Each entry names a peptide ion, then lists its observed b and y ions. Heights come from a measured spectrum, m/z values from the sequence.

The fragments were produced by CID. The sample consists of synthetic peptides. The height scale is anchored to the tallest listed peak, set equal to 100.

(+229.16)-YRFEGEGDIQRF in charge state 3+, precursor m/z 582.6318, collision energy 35
275.17 : 8 b2(2+)
322.19 : 2 y2
413.23 : 27 b4(2+)
441.74 : 5 b5(2+)
450.25 : 8 y3
506.26 : 25 b6(2+)
534.77 : 5 b7(2+)
563.33 : 73 y4
592.28 : 100 b8(2+)
648.82 : 22 b9(2+)
678.36 : 5 y5
712.85 : 15 b10(2+)
735.38 : 20 y6
864.42 : 2 y7
921.44 : 12 y8

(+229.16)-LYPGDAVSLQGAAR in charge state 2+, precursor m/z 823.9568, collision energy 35
317.19 : 2 y3
343.25 : 36 b1
374.21 : 1 y4
502.27 : 2 y5
506.32 : 59 b2
571.30 : 3 y12(2+)
603.37 : 2 b3
615.36 : 3 y6
652.83 : 4 y13(2+)
660.39 : 6 b4
702.39 : 7 y7
775.42 : 66 b5
801.46 : 17 y8
846.46 : 5 b6
872.49 : 81 y9
945.52 : 10 b7
987.52 : 7 y10
1032.56 : 4 b8
1044.54 : 9 y11
1141.60 : 100 y12
1145.64 : 4 b9
1273.70 : 4 b10
1304.66 : 35 y13
1330.72 : 1 b11
1401.76 : 1 b12
1472.79 : 5 b13

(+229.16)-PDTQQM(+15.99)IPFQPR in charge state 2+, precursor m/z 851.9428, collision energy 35
272.17 : 6 y2
400.23 : 4 y3
442.25 : 91 b2
543.30 : 7 b3
547.30 : 3 y4
644.35 : 100 y5
671.36 : 14 b4
688.84 : 2 y11(2+)
757.44 : 15 y6
799.41 : 24 b5
904.47 : 7 y7
946.45 : 21 b6
1032.53 : 9 y8
1059.53 : 50 b7
1160.59 : 6 y9
1261.64 : 53 y10
1303.66 : 5 b9
1376.66 : 2 y11
1431.71 : 13 b10
1528.77 : 3 b11

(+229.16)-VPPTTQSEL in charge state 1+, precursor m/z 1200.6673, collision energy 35
624.39 : 1 b4
725.44 : 1 b5
775.38 : 2 y7
853.50 : 2 b6
872.44 : 100 y8
940.53 : 2 b7
1069.57 : 6 b8

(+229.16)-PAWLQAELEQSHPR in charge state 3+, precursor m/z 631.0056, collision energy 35
272.17 : 3 y2
377.19 : 1 y6(2+)
398.26 : 1 b2
409.23 : 2 y3
433.73 : 2 y7(2+)
496.26 : 4 y4
498.25 : 1 y8(2+)
533.77 : 1 y9(2+)
584.34 : 5 b3
597.80 : 100 y10(2+)
624.32 : 2 y5
697.42 : 3 b4
747.38 : 3 y12(2+)
753.36 : 5 y6
782.90 : 2 y13(2+)
810.42 : 3 b12(2+)
825.48 : 3 b5
858.95 : 2 b13(2+)
866.45 : 5 y7
896.52 : 1 b6
995.49 : 1 y8
1025.56 : 3 b7
1066.53 : 1 y9

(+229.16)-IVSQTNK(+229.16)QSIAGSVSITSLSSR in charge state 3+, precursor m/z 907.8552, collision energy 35
343.25 : 20 b1
349.18 : 3 y3
442.32 : 17 b2
462.27 : 3 y4
475.27 : 3 y9(2+)
518.79 : 1 y10(2+)
529.35 : 9 b3
547.30 : 2 y11(2+)
549.30 : 8 y5
582.81 : 3 y12(2+)
615.38 : 26 b7(2+)
639.36 : 5 y13(2+)
650.35 : 18 y6
657.41 : 14 b4
679.41 : 60 b8(2+)
682.87 : 2 y14(2+)
722.93 : 50 b9(2+)
746.90 : 4 y15(2+)
758.46 : 9 b5
763.43 : 12 y7
779.47 : 67 b10(2+)
814.99 : 44 b11(2+)
843.50 : 46 b12(2+)
850.46 : 36 y8
872.50 : 19 b6
887.02 : 100 b13(2+)
925.53 : 10 y16(2+)
936.55 : 26 b14(2+)
949.53 : 15 y9
980.07 : 17 b15(2+)
982.55 : 19 y17(2+)
1033.08 : 26 y18(2+)
1036.56 : 23 y10
1087.13 : 7 b17(2+)
1093.58 : 56 y11
1097.11 : 19 y19(2+)
1130.65 : 4 b18(2+)
1140.62 : 62 y20(2+)
1164.62 : 65 y12
1187.19 : 7 b19(2+)
1190.16 : 91 y21(2+)
1229.76 : 5 b7
1230.71 : 6 b20(2+)
1274.22 : 22 b21(2+)
1277.71 : 18 y13
1357.82 : 3 b8
1364.74 : 23 y14
1444.85 : 1 b9
1492.80 : 8 y15
1557.94 : 1 b10

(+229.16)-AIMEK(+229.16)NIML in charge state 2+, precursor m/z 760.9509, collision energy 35
301.21 : 13 b1
414.29 : 13 b2
516.32 : 15 b5(2+)
545.33 : 8 b3
573.34 : 87 b6(2+)
610.85 : 2 y8(2+)
629.88 : 54 b7(2+)
674.37 : 19 b4
695.40 : 100 b8(2+)
847.53 : 14 y5
976.57 : 10 y6
1031.63 : 2 b5
1107.61 : 20 y7
1145.68 : 2 b6
1220.69 : 15 y8
1258.76 : 1 b7

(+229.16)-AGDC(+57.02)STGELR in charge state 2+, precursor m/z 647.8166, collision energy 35
288.20 : 24 y2
301.21 : 10 b1
331.68 : 7 y6(2+)
358.23 : 7 b2
411.69 : 1 y7(2+)
417.25 : 1 y3
469.21 : 1 y8(2+)
473.26 : 100 b3
474.27 : 23 y4
497.72 : 7 y9(2+)
575.31 : 8 y5
633.29 : 15 b4
662.35 : 6 y6
720.32 : 9 b5
821.37 : 12 b6
822.38 : 94 y7
878.39 : 11 b7
937.40 : 5 y8
994.43 : 16 y9
1007.43 : 59 b8
1120.51 : 22 b9

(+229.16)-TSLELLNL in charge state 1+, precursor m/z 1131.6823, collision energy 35
418.25 : 5 b2
531.33 : 9 b3
660.38 : 54 b4
773.46 : 77 b5
886.54 : 100 b6
1000.59 : 66 b7